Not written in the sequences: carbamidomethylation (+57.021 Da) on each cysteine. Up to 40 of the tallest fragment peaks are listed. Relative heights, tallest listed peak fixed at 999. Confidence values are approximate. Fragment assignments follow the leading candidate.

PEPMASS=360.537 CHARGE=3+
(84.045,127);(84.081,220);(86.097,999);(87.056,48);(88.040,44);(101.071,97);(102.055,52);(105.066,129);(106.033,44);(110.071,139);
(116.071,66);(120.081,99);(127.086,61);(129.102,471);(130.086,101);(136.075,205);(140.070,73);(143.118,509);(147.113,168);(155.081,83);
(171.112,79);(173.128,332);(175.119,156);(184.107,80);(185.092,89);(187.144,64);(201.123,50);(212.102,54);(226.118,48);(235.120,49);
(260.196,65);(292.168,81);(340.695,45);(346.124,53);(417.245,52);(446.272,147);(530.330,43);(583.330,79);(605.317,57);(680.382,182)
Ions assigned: Imm-Q-NH3 84.045, Imm-L/I 86.097, Imm-Q 101.071, Imm-H 110.071, a_2 143.118, b_2 171.112, y_1 175.119, int PH 235.120, y_5++ 292.168, y_6++ 340.695, y_4 446.272, y_5 583.330, y_6 680.382
Matches: {"AVQTPHGTIR": "99%"}
Modifications: none
Formula: C46H78N16O14
Calculated mass: 1078.5883 Da
Intensity explained: 49%
Bond coverage: 5 of 9
From protein: Sarcosine dehydrogenase, mitochondrial isoform X1 (sardh, A0AC58GJ37)
Residues: 251-260
Neutral mass: 1078.589 Da

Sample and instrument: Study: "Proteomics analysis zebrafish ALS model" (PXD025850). The sample derives from Danio rerio. Sample details: material: whole larvae; time: 6 days post fertilization. Proteins were cut into peptides with trypsin. Note that the instrument was Q Exactive.